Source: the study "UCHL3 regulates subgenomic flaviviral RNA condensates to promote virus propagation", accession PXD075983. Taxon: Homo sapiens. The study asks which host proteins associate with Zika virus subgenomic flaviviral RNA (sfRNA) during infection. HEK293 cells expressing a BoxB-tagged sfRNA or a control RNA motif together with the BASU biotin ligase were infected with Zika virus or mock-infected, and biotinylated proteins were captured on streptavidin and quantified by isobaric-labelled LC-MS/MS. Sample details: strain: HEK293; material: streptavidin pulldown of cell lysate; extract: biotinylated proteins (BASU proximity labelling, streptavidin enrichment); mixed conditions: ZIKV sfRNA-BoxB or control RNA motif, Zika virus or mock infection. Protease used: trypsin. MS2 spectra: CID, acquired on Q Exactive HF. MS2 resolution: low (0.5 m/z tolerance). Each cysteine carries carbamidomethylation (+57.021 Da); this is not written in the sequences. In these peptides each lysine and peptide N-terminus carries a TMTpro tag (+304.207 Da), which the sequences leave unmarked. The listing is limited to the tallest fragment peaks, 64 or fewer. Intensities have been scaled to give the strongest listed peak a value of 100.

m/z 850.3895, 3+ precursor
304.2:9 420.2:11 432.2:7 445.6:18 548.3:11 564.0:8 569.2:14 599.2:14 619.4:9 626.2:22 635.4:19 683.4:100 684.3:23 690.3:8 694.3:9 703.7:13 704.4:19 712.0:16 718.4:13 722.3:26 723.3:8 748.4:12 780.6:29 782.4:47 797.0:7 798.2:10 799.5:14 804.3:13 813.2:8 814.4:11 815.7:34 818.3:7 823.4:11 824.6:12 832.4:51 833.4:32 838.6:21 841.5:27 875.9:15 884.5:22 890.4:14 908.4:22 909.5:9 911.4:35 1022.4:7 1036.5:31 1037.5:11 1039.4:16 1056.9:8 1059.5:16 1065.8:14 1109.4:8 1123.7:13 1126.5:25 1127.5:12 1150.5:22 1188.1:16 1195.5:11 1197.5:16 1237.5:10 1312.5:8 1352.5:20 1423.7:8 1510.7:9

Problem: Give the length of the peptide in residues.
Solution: 20 amino acid residues.

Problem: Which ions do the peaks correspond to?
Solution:
304.2 y_2 +ER
432.2 y_3 +Q
569.2 y_4 +H
626.2 y_5 +G
683.4 y_6 +G
782.4 y_7 +V
911.4 y_8 +E
1039.4 y_9 +Q
1126.5 y_10 +S
564.0 y_10 2+
1197.5 y_11 +A
599.2 y_11 2+
1312.5 y_12 +D
1065.8 y_19 2+
420.2 b_1 +D
548.3 b_2 +Q
635.4 b_3 +S
722.3 b_4 +S
908.4 b_5 +W
1036.5 b_6 +Q
1150.5 b_7 +N
1237.5 b_8 +S
619.4 b_8 2+
1352.5 b_9 +D
1423.7 b_10 +A
1510.7 b_11 +S
884.5 b_13 2+ +QE
1059.5 b_17 2+
1123.7 b_18 2+ +Q
1188.1 b_19 2+ +E
1022.4 y_9-NH3
1109.4 y_10-NH3
748.4 y_14-H2O 2+
890.4 b_5-H2O
694.3 a_4
684.3 y_6 13C
723.3 b_4 13C
909.5 b_5 13C
1037.5 b_6 13C
1127.5 y_10 13C

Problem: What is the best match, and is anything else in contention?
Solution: DQSSWQNSDASQEVGGHQER
P(correct): 99%
Close rivals: none found

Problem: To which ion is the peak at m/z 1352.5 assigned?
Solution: The signal at m/z 1352.5 is annotated b_9: the first 9 residues (DQSSWQNSD), charge 1+.

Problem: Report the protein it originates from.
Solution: 182 kDa tankyrase-1-binding protein (TNKS1BP1, Q9C0C2), residues 1044 to 1063.

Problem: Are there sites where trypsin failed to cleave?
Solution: None present.